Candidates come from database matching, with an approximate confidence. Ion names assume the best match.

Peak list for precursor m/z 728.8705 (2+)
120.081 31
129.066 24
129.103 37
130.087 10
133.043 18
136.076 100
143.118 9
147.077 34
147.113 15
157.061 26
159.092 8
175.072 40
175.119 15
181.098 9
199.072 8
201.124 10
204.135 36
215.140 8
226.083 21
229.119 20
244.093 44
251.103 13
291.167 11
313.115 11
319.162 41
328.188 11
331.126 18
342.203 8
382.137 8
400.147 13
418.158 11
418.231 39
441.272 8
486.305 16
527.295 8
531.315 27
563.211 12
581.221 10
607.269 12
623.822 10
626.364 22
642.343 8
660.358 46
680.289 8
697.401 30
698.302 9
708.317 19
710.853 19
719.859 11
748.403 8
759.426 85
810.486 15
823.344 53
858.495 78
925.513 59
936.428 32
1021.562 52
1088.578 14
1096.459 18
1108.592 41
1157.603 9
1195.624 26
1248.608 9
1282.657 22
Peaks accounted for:
  129.103 y1-H2O
  130.087 y1-NH3
  136.076 immonium Y
  147.077 a2
  147.113 y1
  157.061 b2-H2O
  175.072 b2
  201.124 internal VE-CO
  204.135 y2
  229.119 internal VE
  244.093 b3-H2O
  251.103 internal SY
  319.162 y3
  328.188 internal VVE
  331.126 b4-H2O
  342.203 internal VEI
  418.158 b5-H2O
  418.231 y4
  441.272 internal VVEI
  531.315 y5
  581.221 b6-H2O
  642.343 y6-H2O
  660.358 y6
  680.289 b7-H2O
  698.302 b7
  719.859 precursor-H2O++
  759.426 y7
  858.495 y8
  1021.562 y9
  1108.592 y10
  1195.624 y11
  1282.657 y12
Match: SSSSSYVVEIVDGK - confident
Modified residues: none
Molecular formula: C62H101N15O25
Error: +11.8 ppm
Explained intensity: 63%
Measured neutral mass: 1455.726 Da
Further peaks fit a co-eluting peptide: GRAELVALDYC(cam)IDTSNDGSK [z=3] - y3 291.167, b5 527.295, y6 607.269, b6 626.364, b7 697.401, y7 708.317, b8 810.486, y8 823.344, b9 925.513, y9 936.428, b10 1088.578, y10 1096.459, b11 1248.608

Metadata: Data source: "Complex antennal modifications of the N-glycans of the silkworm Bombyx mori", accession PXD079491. Taxonomy: Bombyx mori. Protease used: trypsin. Instrument: Q Exactive HF (fragmentation by HCD).